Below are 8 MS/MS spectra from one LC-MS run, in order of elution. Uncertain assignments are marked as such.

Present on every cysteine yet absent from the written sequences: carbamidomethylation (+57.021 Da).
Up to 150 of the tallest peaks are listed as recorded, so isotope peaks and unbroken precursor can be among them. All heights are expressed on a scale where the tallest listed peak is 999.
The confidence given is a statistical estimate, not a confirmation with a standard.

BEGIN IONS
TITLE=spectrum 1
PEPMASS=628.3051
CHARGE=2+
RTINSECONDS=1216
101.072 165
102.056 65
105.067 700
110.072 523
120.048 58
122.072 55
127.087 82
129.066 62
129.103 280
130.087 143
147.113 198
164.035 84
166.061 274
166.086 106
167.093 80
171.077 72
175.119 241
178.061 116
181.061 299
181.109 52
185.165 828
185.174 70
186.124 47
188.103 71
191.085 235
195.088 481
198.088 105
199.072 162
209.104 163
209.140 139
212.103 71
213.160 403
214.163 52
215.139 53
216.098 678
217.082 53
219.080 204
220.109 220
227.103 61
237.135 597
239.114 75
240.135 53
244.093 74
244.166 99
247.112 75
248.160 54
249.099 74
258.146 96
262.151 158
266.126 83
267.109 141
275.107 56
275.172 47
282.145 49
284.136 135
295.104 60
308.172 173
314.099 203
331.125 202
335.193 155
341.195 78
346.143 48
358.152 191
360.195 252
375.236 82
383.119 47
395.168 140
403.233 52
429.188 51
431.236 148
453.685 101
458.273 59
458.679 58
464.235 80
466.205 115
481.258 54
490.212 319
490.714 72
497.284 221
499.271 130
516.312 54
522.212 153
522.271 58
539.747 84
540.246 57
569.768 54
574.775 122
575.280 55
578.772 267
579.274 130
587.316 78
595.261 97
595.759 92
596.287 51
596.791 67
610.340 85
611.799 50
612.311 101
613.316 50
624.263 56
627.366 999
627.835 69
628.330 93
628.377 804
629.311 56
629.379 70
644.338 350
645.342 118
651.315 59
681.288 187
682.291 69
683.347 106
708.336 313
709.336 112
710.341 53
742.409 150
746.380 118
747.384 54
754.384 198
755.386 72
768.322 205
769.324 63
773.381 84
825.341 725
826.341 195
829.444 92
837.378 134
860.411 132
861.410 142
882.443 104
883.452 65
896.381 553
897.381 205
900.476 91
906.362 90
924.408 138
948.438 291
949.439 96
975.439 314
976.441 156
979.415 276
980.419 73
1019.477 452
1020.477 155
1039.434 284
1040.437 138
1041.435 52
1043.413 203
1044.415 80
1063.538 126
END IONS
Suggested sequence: VHASDSVEGAQR 0.99
Modifications: none
Ion assignments: 175.119 = y1; 431.236 = y4; 746.380 = y7; 861.410 = y8; 948.438 = y9; 1019.477 = y10; 578.772 = y11^2+; 237.135 = b2; 308.172 = b3; 466.205 = y9-NH3^2+; 569.768 = y11-H2O^2+; 209.140 = a2; 101.072 = Imm-Q; 102.056 = Imm-E; 110.072 = Imm-H; 579.274 = y11^2+ iso1; 747.384 = y7 iso1; 949.439 = y9 iso1; 1020.477 = y10 iso1

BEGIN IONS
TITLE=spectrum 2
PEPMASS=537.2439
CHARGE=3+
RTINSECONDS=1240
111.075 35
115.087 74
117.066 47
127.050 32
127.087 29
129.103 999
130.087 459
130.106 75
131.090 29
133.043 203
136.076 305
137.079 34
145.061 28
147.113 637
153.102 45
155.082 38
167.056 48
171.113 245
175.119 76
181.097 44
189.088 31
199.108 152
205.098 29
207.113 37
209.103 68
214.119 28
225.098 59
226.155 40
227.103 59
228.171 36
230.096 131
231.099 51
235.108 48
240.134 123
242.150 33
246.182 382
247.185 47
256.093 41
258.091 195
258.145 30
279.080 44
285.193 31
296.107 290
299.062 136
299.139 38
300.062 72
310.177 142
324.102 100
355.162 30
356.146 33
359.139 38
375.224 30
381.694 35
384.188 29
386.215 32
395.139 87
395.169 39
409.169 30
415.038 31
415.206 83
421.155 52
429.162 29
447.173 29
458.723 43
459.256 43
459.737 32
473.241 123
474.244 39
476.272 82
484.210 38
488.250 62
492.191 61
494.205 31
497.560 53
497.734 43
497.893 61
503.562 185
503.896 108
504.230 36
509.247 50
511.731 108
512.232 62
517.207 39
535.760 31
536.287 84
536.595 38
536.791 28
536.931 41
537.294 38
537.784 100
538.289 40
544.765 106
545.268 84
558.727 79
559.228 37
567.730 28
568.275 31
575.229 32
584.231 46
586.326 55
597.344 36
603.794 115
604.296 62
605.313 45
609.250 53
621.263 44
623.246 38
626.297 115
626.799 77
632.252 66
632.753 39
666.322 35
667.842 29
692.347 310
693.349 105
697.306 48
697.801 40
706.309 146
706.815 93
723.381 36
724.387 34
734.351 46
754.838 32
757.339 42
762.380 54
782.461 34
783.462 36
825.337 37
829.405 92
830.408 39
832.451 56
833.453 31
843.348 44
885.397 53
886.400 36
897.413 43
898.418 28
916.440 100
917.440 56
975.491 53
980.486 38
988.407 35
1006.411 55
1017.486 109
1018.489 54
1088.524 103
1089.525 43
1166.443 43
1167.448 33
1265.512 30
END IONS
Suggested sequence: TPCYATSHSETEVK 0.75
Ion assignments: 147.113 = y1; 246.182 = y2; 375.224 = y3; 476.272 = y4; 605.313 = y5; 692.347 = y6; 829.405 = y7; 415.206 = y7^2+; 916.440 = y8; 458.723 = y8^2+; 1017.486 = y9; 509.247 = y9^2+; 1088.524 = y10; 544.765 = y10^2+; 626.297 = y11^2+; 706.309 = y12^2+; 754.838 = y13^2+; 503.562 = y13^3+; 199.108 = b2; 359.139 = b3; 567.730 = b10^2+; 129.103 = y1-H2O; 130.087 = y1-NH3; 228.171 = y2-H2O; 697.306 = y12-H2O^2+; 181.097 = b2-H2O; 575.229 = b5-H2O; 494.205 = b9-H2O^2+; 558.727 = b10-H2O^2+; 609.250 = b11-H2O^2+; 171.113 = a2; 189.088 = internal-TS; 207.113 = internal-YA-CO; 225.098 = internal-SH; 230.096 = internal-PC-CO; 231.099 = internal-ET; 235.108 = internal-YA; 258.091 = internal-PC; 296.107 = internal-CY-CO; 324.102 = internal-CY; 395.139 = internal-CYA; 421.155 = internal-PCY; 447.173 = internal-SETE; 492.191 = internal-PCYA; 133.043 = Imm-C(cam); 136.076 = Imm-Y; 130.106 = y1-H2O iso1; 131.090 = y1-NH3 iso1; 137.079 = Imm-Y iso1; 247.185 = y2 iso1; 503.896 = y13^3+ iso1; 504.230 = y13^3+ iso2; 545.268 = y10^2+ iso1; 559.228 = b10-H2O^2+ iso1; 626.799 = y11^2+ iso1; 693.349 = y6 iso1; 706.815 = y12^2+ iso1; 830.408 = y7 iso1; 917.440 = y8 iso1; 1018.489 = y9 iso1; 1089.525 = y10 iso1

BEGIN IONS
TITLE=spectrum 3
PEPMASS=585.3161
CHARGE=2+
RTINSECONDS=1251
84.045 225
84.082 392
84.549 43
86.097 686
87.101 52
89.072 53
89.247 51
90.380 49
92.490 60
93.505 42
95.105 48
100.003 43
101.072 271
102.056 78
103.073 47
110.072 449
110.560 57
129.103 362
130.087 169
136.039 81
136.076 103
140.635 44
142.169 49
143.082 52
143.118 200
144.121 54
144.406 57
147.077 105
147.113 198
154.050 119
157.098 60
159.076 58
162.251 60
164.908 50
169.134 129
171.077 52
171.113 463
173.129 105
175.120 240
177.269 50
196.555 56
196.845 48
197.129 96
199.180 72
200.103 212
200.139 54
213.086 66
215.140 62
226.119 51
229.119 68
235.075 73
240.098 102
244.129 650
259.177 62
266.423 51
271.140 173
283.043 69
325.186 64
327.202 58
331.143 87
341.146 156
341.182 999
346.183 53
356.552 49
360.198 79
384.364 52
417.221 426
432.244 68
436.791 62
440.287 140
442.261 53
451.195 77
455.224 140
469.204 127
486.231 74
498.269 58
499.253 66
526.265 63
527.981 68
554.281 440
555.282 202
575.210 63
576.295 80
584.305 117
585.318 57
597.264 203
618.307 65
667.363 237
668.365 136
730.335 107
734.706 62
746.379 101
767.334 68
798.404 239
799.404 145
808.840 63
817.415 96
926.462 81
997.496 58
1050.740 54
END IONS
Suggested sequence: VAAQMLHGGGAR isolated at M+2 0.90
Modifications: none
Ion assignments: 175.120 = y1; 360.198 = y4; 417.221 = y5; 554.281 = y6; 667.363 = y7; 798.404 = y8; 926.462 = y9; 997.496 = y10; 499.253 = y10^2+; 171.113 = b2; 455.224 = y9-NH3^2+; 143.118 = a2; 584.305 = precursor^2+; 271.140 = internal-AAQ; 331.143 = internal-AQM; 84.045 = Imm-Q-NH3; 86.097 = Imm-L/I; 101.072 = Imm-Q; 110.072 = Imm-H; 87.101 = Imm-L/I iso1; 144.121 = a2 iso1; 555.282 = y6 iso1; 668.365 = y7 iso1; 799.404 = y8 iso1

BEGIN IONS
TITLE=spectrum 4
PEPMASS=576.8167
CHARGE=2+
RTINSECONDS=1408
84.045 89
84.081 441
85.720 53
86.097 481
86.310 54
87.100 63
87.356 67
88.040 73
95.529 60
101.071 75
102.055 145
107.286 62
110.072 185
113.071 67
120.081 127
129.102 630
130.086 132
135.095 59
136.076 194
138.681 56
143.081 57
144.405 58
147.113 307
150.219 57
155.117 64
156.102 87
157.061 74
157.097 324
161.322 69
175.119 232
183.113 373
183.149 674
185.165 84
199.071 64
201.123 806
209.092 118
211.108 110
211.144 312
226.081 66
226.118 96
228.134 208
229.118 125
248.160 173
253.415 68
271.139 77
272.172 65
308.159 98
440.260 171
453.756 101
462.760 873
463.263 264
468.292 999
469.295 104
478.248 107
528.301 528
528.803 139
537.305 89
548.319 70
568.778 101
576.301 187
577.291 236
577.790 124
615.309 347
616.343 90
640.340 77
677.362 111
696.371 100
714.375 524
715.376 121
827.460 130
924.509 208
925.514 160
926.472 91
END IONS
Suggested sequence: DIPLVHTETK 0.85
Modifications: none
Ion assignments: 147.113 = y1; 248.160 = y2; 478.248 = y4; 615.309 = y5; 308.159 = y5^2+; 714.375 = y6; 827.460 = y7; 924.509 = y8; 462.760 = y8^2+; 229.118 = b2; 129.102 = y1-H2O; 130.086 = y1-NH3; 696.371 = y6-H2O; 453.756 = y8-H2O^2+; 211.108 = b2-H2O; 88.040 = a1; 201.123 = a2; 548.319 = internal-PLVHT; 677.362 = internal-PLVHTE; 84.045 = Imm-E-H2O; 84.081 = Imm-K-NH3; 86.097 = Imm-L/I; 102.055 = Imm-E; 110.072 = Imm-H; 87.100 = Imm-L/I iso1; 463.263 = y8^2+ iso1; 715.376 = y6 iso1; 925.514 = y8 iso1

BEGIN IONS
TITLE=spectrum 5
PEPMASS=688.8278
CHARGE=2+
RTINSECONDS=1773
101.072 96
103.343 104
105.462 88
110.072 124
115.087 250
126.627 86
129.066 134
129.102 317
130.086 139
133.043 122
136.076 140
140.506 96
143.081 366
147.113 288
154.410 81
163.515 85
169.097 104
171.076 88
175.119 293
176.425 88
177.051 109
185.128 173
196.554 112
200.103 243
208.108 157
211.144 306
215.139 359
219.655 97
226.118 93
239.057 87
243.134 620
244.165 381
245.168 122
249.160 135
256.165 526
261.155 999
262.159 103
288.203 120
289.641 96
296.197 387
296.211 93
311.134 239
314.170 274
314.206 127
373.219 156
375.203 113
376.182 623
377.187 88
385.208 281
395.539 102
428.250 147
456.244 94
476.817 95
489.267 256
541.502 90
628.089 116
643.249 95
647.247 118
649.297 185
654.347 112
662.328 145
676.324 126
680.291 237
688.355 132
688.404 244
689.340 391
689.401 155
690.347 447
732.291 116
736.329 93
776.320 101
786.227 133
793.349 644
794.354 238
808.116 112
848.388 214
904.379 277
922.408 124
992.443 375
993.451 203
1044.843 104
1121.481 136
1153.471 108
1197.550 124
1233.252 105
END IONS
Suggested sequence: AALEAQGSCLN[+0.9840]NK 0.95
Modifications: deamidation on N11
Ion assignments: 147.113 = y1; 261.155 = y2; 376.182 = y3; 489.267 = y4; 649.297 = y5; 736.329 = y6; 793.349 = y7; 992.443 = y9; 1121.481 = y10; 143.081 = b2; 256.165 = b3; 385.208 = b4; 456.244 = b5; 129.102 = y1-H2O; 130.086 = y1-NH3; 776.320 = y7-NH3; 904.379 = y8-NH3; 115.087 = a2; 428.250 = a5; 314.170 = internal-ALE; 101.072 = Imm-Q; 133.043 = Imm-C(cam); 262.159 = y2 iso1; 377.187 = y3 iso1; 794.354 = y7 iso1; 993.451 = y9 iso1

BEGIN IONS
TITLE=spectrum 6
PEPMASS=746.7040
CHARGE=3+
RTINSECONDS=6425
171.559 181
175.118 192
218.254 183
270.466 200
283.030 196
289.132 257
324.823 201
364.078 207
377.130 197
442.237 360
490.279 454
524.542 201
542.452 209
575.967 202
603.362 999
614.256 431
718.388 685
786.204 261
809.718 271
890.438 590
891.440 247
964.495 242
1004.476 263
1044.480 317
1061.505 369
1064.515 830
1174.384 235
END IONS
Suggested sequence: ITVHPGWTGDLGNGN[+0.9840]DIAIMR 0.90
Modifications: deamidation on N15
Ion assignments: 175.118 = y1; 490.279 = y4; 603.362 = y5; 718.388 = y6; 890.438 = y8; 1004.476 = y9; 1061.505 = y10; 1064.515 = b10; 289.132 = y2-NH3; 1044.480 = y10-NH3; 614.256 = internal-PGWTGD; 891.440 = y8 iso1

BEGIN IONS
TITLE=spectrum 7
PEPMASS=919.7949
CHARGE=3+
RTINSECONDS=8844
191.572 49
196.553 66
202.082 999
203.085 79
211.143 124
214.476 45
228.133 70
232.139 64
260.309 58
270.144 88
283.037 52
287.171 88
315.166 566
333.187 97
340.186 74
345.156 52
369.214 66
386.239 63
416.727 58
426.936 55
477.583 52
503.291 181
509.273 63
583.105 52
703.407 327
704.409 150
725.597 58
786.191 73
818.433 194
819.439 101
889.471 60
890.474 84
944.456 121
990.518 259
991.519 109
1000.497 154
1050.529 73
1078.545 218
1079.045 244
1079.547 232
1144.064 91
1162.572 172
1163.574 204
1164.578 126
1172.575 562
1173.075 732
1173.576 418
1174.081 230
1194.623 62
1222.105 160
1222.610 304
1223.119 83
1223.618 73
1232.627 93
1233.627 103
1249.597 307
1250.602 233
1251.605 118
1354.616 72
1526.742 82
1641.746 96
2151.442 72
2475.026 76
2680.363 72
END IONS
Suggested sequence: SNLVGMGVIPLEYLSGDTADSLGLTGR plus a sodium ion in place of a proton (+21.982 Da), site not determined 0.90
Ion assignments: 232.139 = y2; 333.187 = y3; 503.291 = y5; 703.407 = y7; 818.433 = y8; 889.471 = y9; 990.518 = y10; 1162.572 = y12; 1249.597 = y13; 1000.497 = y19^2+; 1078.545 = y21^2+; 1144.064 = y22^2+; 1172.575 = y23^2+; 1222.105 = y24^2+; 202.082 = b2; 315.166 = b3; 1232.627 = b12; 1163.574 = y23-H2O^2+; 287.171 = a3; 211.143 = internal-IP; 228.133 = internal-NL; 345.156 = internal-VGMG; 203.085 = b2 iso1; 704.409 = y7 iso1; 819.439 = y8 iso1; 991.519 = y10 iso1; 1079.045 = y21^2+ iso1; 1079.547 = y21^2+ iso2; 1173.075 = y23^2+ iso1; 1173.576 = y23^2+ iso2; 1174.081 = y23^2+ iso3; 1222.610 = y24^2+ iso1; 1223.119 = y24^2+ iso2; 1223.618 = y24^2+ iso3; 1233.627 = b12 iso1; 1250.602 = y13 iso1; 1251.605 = y13 iso2

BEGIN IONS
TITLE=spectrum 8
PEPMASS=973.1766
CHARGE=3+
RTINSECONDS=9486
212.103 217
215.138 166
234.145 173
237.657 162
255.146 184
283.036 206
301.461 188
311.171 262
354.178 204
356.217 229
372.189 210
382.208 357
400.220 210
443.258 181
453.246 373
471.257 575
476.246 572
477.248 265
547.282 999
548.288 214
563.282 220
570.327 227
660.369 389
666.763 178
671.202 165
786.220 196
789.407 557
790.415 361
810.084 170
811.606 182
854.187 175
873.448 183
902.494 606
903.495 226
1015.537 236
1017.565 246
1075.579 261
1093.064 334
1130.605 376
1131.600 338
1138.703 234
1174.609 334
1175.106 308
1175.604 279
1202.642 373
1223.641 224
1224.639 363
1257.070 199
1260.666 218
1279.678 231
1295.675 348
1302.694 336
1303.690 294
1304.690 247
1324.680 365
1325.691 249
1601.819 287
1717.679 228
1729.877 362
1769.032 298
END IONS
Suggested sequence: VGATAAVYSAAILEYLTAEVLELAGNASK + a sodium ion in place of a proton (+21.982 Da) (site open) 0.90
Ion assignments: 234.145 = y2; 476.246 = y5; 547.282 = y6; 660.369 = y7; 789.407 = y8; 902.494 = y9; 1130.605 = y11; 1302.694 = y13; 1729.877 = y16; 1093.064 = y21^2+; 1174.609 = y22^2+; 400.220 = b5; 471.257 = b6; 570.327 = b7; 1075.579 = b12; 311.171 = b4-H2O; 382.208 = b5-H2O; 453.246 = b6-H2O; 873.448 = b10-H2O; 443.258 = a6; 215.138 = internal-LT; 356.217 = internal-LEL; 477.248 = y5 iso1; 548.288 = y6 iso1; 790.415 = y8 iso1; 903.495 = y9 iso1; 1131.600 = y11 iso1; 1175.106 = y22^2+ iso1; 1175.604 = y22^2+ iso2; 1303.690 = y13 iso1; 1304.690 = y13 iso2

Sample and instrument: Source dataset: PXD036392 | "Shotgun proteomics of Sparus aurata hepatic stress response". The sample is from Sparus aurata. The proteins were cleaved with trypsin. Instrument used: Q Exactive.